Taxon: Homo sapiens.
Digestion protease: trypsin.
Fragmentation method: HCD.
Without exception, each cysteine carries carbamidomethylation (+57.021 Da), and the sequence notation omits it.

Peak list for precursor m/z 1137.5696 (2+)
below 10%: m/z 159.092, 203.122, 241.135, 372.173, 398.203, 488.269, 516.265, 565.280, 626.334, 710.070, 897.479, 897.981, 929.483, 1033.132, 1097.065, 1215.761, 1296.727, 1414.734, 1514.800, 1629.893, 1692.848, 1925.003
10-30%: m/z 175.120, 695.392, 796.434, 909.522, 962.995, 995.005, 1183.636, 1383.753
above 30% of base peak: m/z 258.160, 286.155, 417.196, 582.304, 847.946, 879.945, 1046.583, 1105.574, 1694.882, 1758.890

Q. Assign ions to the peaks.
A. y1 +R 175.120, y4 +PYF 582.304, y5 +I 695.392, y6 +T 796.434, y7 +L 909.522, y8 +H 1046.583, y9 +H 1183.636, y10 +L 1296.727, y11 +S 1383.753, y12 +M 1514.800, y14 +PM[+15.9949] 1758.890, y14(2+) 879.945, y15(2+) +V 929.483, y16(2+) +M 995.005, b2 +WV 286.155, b3 +M 417.196, b4 +V 516.265, b14 1692.848, y4-NH3 565.280, y14-CH4SO 1694.882, y14-CH4SO(2+) 847.946, y15-CH4SO(2+) 897.479, y16-CH4SO 1925.003, a2 258.160, a4 488.269, parent-CH4SO(2+) 1105.574, imm. W 159.092, y15-CH4SO(2+)+i 897.981

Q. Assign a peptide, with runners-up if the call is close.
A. WVMVPM[+15.9949]MSLHHLTIPYFR (0.90); or WVMVPMM[+15.9949]SLHHLTIPYFR (0.10)